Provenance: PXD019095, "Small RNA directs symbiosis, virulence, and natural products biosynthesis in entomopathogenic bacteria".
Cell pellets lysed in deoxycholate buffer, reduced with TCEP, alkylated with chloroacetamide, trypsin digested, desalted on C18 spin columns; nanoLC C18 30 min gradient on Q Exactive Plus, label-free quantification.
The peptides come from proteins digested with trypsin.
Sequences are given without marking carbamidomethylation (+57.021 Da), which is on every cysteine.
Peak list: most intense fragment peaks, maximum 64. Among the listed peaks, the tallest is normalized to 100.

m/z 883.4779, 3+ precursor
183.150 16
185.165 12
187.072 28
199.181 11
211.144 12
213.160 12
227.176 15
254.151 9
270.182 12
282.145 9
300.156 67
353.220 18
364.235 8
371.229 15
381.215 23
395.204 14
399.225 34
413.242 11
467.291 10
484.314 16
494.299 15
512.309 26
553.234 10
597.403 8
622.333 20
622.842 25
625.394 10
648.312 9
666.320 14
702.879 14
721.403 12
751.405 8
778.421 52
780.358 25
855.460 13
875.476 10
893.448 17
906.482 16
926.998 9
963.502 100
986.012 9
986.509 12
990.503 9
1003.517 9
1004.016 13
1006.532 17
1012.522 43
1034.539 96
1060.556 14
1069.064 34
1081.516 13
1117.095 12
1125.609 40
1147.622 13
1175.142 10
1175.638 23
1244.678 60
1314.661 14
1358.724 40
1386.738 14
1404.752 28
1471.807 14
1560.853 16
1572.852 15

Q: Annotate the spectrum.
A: 395.204 y3, 622.333 y5, 721.403 y6, 778.421 y7, 906.482 y8, 963.502 y9, 1034.539 y10, 1147.622 y11, 1244.678 y12, 622.842 y12(2+), 1358.724 y13, 1471.807 y14, 1572.852 y15, 855.460 y16(2+), 1012.522 y20(2+), 1069.064 y21(2+), 1125.609 y22(2+), 1175.142 y23(2+), 187.072 b2, 300.156 b3, 399.225 b4, 512.309 b5, 625.394 b6, 1404.752 b14, 702.879 b14(2+), 751.405 b15(2+), 1003.517 y20-H2O(2+), 1004.016 y20-NH3(2+), 1060.556 y21-NH3(2+), 1117.095 y22-NH3(2+), 282.145 b3-H2O, 381.215 b4-H2O, 494.299 b5-H2O, 1386.738 b14-H2O, 926.998 b19-H2O(2+), 371.229 a4, 484.314 a5, 597.403 a6, 183.150 int PL-CO, 185.165 int LV-CO, 199.181 int LL-CO, 211.144 int PL, 213.160 int LV, 227.176 int LL, 270.182 int GLV, 1175.638 y23(2+) M+1

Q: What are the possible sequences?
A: EGLVLLGDAAHTINPLAGQGVNLGYR (99%)

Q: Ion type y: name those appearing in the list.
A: y3, y5, y6, y7, y8, y9, y10, y11, y12, y13, y14, y15, y16, y20, y21, y22 and y23.

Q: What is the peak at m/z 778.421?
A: The ion y7 accounts for m/z 778.421: the last 7 residues (GVNLGYR), charge 1+.